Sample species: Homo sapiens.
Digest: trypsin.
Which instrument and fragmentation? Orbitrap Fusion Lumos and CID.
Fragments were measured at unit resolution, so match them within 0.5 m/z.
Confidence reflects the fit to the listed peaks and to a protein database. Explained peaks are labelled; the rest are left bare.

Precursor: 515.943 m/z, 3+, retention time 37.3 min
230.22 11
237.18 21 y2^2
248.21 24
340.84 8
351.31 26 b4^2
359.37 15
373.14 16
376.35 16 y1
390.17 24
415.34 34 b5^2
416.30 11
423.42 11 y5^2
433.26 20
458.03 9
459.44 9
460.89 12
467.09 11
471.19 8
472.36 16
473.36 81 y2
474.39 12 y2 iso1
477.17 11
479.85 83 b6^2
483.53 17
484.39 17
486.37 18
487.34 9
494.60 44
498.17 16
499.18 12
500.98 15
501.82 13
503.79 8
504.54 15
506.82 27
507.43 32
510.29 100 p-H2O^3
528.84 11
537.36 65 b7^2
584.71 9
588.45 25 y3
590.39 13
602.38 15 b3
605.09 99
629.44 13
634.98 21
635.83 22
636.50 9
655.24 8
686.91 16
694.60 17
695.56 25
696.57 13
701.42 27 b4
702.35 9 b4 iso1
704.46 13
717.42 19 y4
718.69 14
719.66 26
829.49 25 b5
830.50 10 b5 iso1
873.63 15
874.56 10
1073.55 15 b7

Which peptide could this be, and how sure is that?
(tmt)-EENVQEDPK(tmt) (0.99)

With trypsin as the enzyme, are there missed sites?
It has none.